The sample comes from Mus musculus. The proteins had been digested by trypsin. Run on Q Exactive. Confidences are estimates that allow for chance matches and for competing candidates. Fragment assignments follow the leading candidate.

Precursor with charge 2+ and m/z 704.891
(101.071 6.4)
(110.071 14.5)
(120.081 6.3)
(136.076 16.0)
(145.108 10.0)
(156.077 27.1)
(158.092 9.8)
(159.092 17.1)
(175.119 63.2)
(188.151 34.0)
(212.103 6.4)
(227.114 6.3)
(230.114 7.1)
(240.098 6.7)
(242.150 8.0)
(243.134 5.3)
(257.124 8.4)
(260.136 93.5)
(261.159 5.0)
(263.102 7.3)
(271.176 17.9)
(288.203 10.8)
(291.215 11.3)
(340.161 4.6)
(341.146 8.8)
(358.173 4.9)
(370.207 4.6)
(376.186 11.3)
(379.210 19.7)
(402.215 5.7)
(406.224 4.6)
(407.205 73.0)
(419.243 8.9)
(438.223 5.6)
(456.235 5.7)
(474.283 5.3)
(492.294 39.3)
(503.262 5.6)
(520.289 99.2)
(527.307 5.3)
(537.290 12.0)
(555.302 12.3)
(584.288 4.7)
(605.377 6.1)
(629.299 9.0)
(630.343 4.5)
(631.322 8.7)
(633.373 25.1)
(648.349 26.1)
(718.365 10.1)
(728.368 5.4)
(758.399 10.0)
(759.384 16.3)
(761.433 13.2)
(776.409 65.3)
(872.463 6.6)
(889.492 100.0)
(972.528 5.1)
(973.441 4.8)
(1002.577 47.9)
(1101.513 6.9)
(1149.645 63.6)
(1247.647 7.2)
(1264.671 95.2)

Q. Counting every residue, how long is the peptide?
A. Length: 10 residues.

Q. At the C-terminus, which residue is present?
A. It is arginine (R).

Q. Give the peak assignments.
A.
* 101.071 = immonium Q
* 120.081 = immonium F
* 145.108 = cleaved tag
* 158.092 = y1-NH3
* 175.119 = y1
* 212.103 = int. QT-H2O
* 230.114 = int. QT
* 242.150 = int. LQ
* 257.124 = int. QQ
* 260.136 = b1
* 261.159 = int. FL
* 271.176 = y2-NH3
* 288.203 = y2
* 340.161 = int. QQT-H2O
* 358.173 = int. QQT
* 370.207 = int. LQQ
* 379.210 = a2
* 402.215 = y3-NH3
* 407.205 = b2
* 419.243 = y3
* 492.294 = a3
* 503.262 = y4-NH3
* 520.289 = b3
* 605.377 = a4
* 630.343 = y5-H2O
* 631.322 = y5-NH3
* 633.373 = b4
* 648.349 = y5
* 758.399 = y6-H2O
* 759.384 = y6-NH3
* 761.433 = b5
* 776.409 = y6
* 872.463 = b6-NH3
* 889.492 = b6
* 972.528 = b7-H2O
* 1002.577 = y8
* 1149.645 = y9

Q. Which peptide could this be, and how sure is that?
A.
  [iTRAQ4plex]-DFLLQQTMLR [secure, 99%]

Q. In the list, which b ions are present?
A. b1, b2, b3, b4, b5 and b6.